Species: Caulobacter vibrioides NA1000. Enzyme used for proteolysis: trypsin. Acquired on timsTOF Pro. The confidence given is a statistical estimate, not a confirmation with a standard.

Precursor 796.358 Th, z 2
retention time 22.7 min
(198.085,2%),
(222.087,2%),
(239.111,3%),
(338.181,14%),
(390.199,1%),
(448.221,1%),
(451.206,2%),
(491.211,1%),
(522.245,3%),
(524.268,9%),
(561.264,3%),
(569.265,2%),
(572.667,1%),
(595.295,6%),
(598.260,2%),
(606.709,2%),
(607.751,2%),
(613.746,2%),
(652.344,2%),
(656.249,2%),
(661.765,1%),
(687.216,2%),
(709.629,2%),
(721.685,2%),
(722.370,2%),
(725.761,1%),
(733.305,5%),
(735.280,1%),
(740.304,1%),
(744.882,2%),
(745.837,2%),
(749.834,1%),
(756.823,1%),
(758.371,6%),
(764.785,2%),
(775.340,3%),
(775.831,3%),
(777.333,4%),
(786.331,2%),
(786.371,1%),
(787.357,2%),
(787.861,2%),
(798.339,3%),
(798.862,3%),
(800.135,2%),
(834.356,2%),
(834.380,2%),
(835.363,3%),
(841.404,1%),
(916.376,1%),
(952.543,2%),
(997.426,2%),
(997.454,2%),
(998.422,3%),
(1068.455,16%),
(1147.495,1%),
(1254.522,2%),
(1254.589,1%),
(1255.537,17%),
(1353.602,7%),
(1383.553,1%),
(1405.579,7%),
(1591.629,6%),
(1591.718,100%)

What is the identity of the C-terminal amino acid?
Arginine, symbol R.

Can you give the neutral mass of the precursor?
1590.701 Da, i.e. (m/z − 1.00728) × 2.

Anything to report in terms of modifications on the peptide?
Nope.

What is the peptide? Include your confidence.
1. THVWAYTGDDEAAR (99%)

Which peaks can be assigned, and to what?
1591.718 is p | 1068.455 is y10 | 338.181 is b3 | 524.268 is b4 | 1353.602 is y12 | 595.295 is b5 | 758.371 is b6 | 733.305 is y7 | 561.264 is y5 | 239.111 is b2 | 1254.522 is y11 | 787.861 is p-NH3²⁺ | 997.426 is y9 | 834.356 is y8 | 787.357 is p-H2O²⁺ | 745.837 is y13²⁺ | 841.404 is b7-H2O

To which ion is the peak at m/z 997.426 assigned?
That peak, m/z 997.426, is y9: the last 9 residues (YTGDDEAAR), charge 1+.

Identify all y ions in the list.
y5, y7, y8, y9, y10, y11, y12 and y13.